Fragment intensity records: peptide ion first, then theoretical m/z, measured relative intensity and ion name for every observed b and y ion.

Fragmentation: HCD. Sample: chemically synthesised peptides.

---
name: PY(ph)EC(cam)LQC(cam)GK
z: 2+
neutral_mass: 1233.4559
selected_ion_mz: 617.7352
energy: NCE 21
x: [1137.410,1031.336,894.381,871.306,765.338,743.247,630.163,605.308,492.223,470.132,364.165,341.090,204.134,147.113]
h: [0.170,0.180,0.910,0.670,0.260,0.620,0.200,0.160,0.530,0.430,0.910,1.000,0.420,0.160]
ion: ["y8","b7","y7","b6","y6","b5","b4","y5","y4","b3","y3","b2","y2","y1"]

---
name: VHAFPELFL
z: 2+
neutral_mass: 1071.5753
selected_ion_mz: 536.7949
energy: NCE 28
x: [941.488,794.420,681.336,618.350,552.293,487.261,471.248,455.240,397.713,341.171,308.172,279.170,276.650,237.135,132.102]
h: [0.210,1.000,0.420,0.020,0.010,0.020,0.010,0.270,0.050,0.040,0.100,0.420,0.010,0.050,0.160]
ion: ["b8","b7","b6","y5","b5","y8^2+","b8^2+","b4","b7^2+","b6^2+","b3","y2","b5^2+","b2","y1"]

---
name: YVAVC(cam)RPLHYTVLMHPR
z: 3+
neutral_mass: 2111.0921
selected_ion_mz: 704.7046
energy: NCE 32
x: [1363.730,1016.535,975.022,959.513,925.487,889.969,853.471,840.435,760.419,752.424,680.845,653.355,577.300,548.790,540.271,409.231,334.176,272.172,263.139,175.119]
h: [0.021,0.147,0.105,0.095,1.000,0.189,0.221,0.147,0.032,0.095,0.042,0.147,0.042,0.105,0.074,0.042,0.105,0.095,0.211,0.189]
ion: ["y11","y8","y16^2+","b8","y15^2+","y14^2+","y7","y13^2+","y12^2+","y6","b11^2+","y5","y9^2+","b9^2+","y4","y3","b3","y2","b2","y1"]

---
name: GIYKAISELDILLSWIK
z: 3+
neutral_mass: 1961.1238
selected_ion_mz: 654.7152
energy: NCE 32
x: [1500.867,1316.746,1203.662,1100.671,1090.578,987.587,975.551,896.516,872.560,862.467,759.476,733.424,715.419,658.877,646.392,602.335,545.793,533.308,462.271,446.276,436.784,431.737,380.242,334.176,260.197,171.113,147.113]
h: [0.010,0.020,0.110,0.030,0.560,0.230,0.060,0.020,0.170,0.270,0.690,0.060,0.040,0.020,1.000,0.040,0.090,0.580,0.030,0.160,0.010,0.020,0.010,0.040,0.160,0.070,0.180]
ion: ["y13","y11","b11","y9","b10","y8","b9","y15^2+","y7","b8","y6","b7","y12^2+","y11^2+","y5","b11^2+","b10^2+","y4","b4","y3","y7^2+","b8^2+","y6^2+","b3","y2","b2","y1"]

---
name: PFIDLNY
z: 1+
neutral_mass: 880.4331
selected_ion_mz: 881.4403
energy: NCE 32
x: [700.366,637.319,586.324,473.239,409.208,358.213,296.124,245.128]
h: [0.040,0.020,0.150,1.000,0.020,0.220,0.090,0.910]
ion: ["b6","y5","b5","b4","y3","b3","y2","b2"]

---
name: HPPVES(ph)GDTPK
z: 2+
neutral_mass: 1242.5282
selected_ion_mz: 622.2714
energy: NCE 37
x: [553.742,517.262,345.213,244.166,235.119,147.113]
h: [0.160,0.100,0.220,0.770,1.000,0.240]
ion: ["y10^2+","y5","y3","y2","b2","y1"]

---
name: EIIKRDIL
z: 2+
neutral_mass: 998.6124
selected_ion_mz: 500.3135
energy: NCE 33
x: [870.577,868.525,757.493,755.441,644.409,516.314,435.792,434.766,379.250,378.224,322.708,320.711,245.186,243.134,132.102]
h: [0.040,0.040,1.000,0.100,0.700,0.240,0.130,0.230,0.280,0.130,0.070,0.010,0.050,0.230,0.150]
ion: ["y7","b7","y6","b6","y5","y4","y7^2+","b7^2+","y6^2+","b6^2+","y5^2+","b5^2+","y2","b2","y1"]